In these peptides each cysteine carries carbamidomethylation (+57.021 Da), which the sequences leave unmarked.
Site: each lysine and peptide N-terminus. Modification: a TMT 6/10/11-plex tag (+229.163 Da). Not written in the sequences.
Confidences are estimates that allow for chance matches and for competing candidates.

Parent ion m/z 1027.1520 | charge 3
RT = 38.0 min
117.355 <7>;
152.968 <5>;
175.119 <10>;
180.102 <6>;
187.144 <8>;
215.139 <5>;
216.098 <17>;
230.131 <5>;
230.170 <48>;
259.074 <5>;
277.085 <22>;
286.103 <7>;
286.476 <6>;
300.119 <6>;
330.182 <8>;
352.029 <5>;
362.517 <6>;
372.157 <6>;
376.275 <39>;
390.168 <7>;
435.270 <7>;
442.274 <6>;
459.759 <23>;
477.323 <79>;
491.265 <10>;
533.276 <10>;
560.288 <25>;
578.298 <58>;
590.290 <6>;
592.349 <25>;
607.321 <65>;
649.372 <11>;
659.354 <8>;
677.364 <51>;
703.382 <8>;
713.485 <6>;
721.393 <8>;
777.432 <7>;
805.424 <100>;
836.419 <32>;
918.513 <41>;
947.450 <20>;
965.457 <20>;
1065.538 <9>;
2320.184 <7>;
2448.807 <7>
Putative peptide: SSSSVQLM[+15.9949]ESSESTNTTIEDEDTK
Chance of being right: 99%
Formula: C118[13C]8H209N29[15N]2O55S
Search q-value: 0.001
Taxon: Mus musculus
What each peak is: {"187.144": "int TI-CO", "215.139": "int TI", "216.098": "int TN", "230.170": "cleaved tag", "259.074": "int M[+15.9949]E-H2O", "277.085": "int M[+15.9949]E", "372.157": "int LM[+15.9949]E-H2O", "376.275": "y1", "390.168": "int LM[+15.9949]E", "477.323": "y2", "491.265": "b3", "560.288": "b4-H2O", "578.298": "b4", "592.349": "y3", "649.372": "a5", "659.354": "b5-H2O", "677.364": "b5", "703.382": "y4-H2O", "721.393": "y4", "777.432": "a6", "805.424": "b6", "836.419": "y5", "918.513": "b7", "947.450": "y6-H2O", "965.457": "y6", "1065.538": "b8"}

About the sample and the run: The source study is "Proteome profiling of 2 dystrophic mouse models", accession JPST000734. Taxon: Mus musculus. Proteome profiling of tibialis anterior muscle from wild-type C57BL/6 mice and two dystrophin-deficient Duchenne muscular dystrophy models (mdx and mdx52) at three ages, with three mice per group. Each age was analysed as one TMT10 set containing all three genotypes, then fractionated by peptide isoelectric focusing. Sample conditions: strain: C57BL/6 background; material: tibialis anterior muscle; health: mixed: healthy and Duchenne muscular dystrophy models; time: 16 weeks of age; multiplexed genotypes: wild type, mdx, mdx52 (3 mice each); fraction: IEF fraction 09. Proteolysis: trypsin. Fragmentation: HCD; instrument: Q Exactive.